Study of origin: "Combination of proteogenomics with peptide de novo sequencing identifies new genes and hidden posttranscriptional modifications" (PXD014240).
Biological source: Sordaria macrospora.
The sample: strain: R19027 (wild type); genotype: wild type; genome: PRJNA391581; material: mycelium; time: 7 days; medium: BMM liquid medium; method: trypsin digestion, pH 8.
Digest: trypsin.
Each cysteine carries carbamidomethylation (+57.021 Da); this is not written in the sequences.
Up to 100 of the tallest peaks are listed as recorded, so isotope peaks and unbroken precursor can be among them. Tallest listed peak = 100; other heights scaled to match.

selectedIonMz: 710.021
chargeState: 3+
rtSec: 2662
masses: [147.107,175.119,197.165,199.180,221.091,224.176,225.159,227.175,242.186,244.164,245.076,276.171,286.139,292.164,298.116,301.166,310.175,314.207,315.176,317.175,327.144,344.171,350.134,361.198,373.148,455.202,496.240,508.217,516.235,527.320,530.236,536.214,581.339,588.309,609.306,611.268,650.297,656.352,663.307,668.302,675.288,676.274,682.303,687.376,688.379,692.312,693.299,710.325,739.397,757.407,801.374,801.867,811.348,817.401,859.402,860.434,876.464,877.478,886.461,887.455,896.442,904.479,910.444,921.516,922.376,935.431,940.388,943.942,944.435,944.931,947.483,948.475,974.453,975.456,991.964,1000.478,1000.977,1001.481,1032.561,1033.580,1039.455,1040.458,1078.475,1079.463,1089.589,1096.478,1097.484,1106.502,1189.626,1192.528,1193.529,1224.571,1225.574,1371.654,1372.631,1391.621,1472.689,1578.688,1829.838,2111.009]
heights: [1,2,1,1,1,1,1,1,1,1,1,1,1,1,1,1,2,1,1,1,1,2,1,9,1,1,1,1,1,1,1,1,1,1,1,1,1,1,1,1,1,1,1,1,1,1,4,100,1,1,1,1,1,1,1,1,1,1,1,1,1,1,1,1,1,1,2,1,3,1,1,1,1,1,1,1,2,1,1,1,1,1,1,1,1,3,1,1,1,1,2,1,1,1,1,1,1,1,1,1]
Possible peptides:
* KLGLDETFKGVEEADGEYK (firm)
Elemental formula: C94H146N22O34 | Calculated mass: 2127.0372 Da | Intensity explained: 13% | Bonds covered: 15 of 18 | Protein: Ribosomal protein L5 homologue (smu4331, Q2WEJ8) | Residues: 56-74 | Stretches of unproven order: L4-D5, G16-E17, Y18-K19
Assignments: 1096.478 is y(10) | 940.388 is y(8) | 310.175 is y(2) | 496.240 is y(4) | 904.479 is b(8) | 1224.571 is y(11) | 350.134 is internal GEY | 811.348 is y(7) | 682.303 is y(6) | 1097.484 is y(10) M+1 | 943.942 is y(17)++ | 757.407 is b(7) | 1039.455 is y(9) | 611.268 is y(5) | 1829.838 is y(16) | 1000.478 is y(18)++ | 922.376 is y(8)-H2O | 1472.689 is y(13) | 991.964 is y(18)-NH3++ | 1089.589 is b(10) | 242.186 is b(2) | 527.320 is b(5) | 935.431 is y(17)-NH3++ | 886.461 is b(8)-H2O | 224.176 is b(2)-H2O | 292.164 is y(2)-H2O | 286.139 is internal GLD | 656.352 is b(6) | 1078.475 is y(10)-H2O | 1032.561 is b(9) | 1040.458 is y(9) M+1 | 225.159 is b(2)-NH3 | 1079.463 is y(10)-NH3 | 801.374 is y(14)++ | 1371.654 is y(12) | 739.397 is b(7)-H2O | 1225.574 is y(11) M+1